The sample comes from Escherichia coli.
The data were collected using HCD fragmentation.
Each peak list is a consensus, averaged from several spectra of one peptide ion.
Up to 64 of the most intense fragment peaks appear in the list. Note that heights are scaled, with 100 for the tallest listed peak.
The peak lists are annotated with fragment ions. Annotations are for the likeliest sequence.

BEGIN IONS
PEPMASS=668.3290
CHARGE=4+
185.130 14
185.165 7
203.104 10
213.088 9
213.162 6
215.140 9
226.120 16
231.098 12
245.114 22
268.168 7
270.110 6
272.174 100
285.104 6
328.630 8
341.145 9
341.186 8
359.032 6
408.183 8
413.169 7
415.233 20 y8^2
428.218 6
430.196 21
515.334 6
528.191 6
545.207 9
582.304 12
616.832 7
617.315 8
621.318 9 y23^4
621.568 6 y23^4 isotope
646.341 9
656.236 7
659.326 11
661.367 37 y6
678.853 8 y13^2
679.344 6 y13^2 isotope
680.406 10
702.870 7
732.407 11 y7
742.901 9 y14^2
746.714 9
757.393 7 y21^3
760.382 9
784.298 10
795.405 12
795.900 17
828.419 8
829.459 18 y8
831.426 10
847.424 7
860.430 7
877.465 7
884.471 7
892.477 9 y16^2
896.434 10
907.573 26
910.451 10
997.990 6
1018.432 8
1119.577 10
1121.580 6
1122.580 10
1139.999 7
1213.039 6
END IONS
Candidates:
1. MGPDNGSEVWLKLEGNNPAGSVKDR	moderate, 70%
2. MGPNN[+0.9840]GSEVWLKLEGNNPAGSVKDR	very low, 15%
3. anything else	very low, 15%